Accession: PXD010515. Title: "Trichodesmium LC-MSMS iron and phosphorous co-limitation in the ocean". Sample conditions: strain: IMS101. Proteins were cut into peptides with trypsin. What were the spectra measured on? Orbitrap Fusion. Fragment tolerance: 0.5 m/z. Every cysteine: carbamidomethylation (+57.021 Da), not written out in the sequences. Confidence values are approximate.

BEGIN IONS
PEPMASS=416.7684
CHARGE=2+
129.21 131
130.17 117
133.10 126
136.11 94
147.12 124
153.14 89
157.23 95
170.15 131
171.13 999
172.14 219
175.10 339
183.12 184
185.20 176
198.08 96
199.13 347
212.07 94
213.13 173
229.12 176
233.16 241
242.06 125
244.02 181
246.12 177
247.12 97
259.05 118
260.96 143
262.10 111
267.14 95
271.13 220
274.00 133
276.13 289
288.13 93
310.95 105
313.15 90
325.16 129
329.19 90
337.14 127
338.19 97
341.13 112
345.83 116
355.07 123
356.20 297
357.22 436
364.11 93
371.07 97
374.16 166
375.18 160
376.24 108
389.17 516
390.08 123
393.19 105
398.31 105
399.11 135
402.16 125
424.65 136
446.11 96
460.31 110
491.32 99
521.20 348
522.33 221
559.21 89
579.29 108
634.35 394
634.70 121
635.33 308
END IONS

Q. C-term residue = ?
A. Lysine [K].

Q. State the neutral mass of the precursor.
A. It comes to 831.522 Da, via (m/z − 1.00728) × 2.

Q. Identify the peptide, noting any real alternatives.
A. VVLFQVK
Posterior probability: 0.99

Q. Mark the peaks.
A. 147.12 y1, 171.13 a2, 199.13 b2, 229.12 y2-NH3, 246.12 y2, 356.20 y3-H2O, 374.16 y3, 521.20 y4, 634.35 y5